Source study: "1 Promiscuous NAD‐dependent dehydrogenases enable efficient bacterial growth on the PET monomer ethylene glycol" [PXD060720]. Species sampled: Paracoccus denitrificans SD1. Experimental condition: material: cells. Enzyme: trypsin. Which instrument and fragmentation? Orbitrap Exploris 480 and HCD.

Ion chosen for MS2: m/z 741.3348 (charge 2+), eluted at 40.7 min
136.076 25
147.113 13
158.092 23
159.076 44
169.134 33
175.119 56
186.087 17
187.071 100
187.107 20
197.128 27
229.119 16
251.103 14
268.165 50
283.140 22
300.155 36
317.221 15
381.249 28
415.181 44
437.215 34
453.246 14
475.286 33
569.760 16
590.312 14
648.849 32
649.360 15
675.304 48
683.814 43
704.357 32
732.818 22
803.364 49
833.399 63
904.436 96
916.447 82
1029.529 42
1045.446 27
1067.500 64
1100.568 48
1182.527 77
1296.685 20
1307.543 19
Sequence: DALDYAENDGTGLK
Confidence: high
Modifications: none
Theoretical neutral mass: 1480.6682 Da
Error: -8.8 ppm
Backbone bonds with an ion: 10 of 13
Protein match: Endonuclease (Pden_2088, A1B3T6)
Residues: 557-570
Organism: Paracoccus denitrificans
Precursor neutral mass: 1480.655 Da
Fragment matches:
136.076 25 imm(Y)
147.113 13 y1
158.092 23 unknown
159.076 44 a2
169.134 33 unknown
175.119 56 unknown
186.087 17 unknown
187.071 100 b2
187.107 20 unknown
197.128 27 unknown
229.119 16 int. LD
251.103 14 unknown
268.165 50 unknown
283.140 22 unknown
300.155 36 b3
317.221 15 y3
381.249 28 unknown
415.181 44 b4
437.215 34 unknown
453.246 14 unknown
475.286 33 y5
569.760 16 unknown
590.312 14 y6
648.849 32 unknown
649.360 15 unknown
675.304 48 unknown
683.814 43 unknown
704.357 32 y7
732.818 22 unknown
803.364 49 unknown
833.399 63 y8
904.436 96 y9
916.447 82 unknown
1029.529 42 unknown
1045.446 27 unknown
1067.500 64 y10
1100.568 48 unknown
1182.527 77 y11
1296.685 20 unknown
1307.543 19 unknown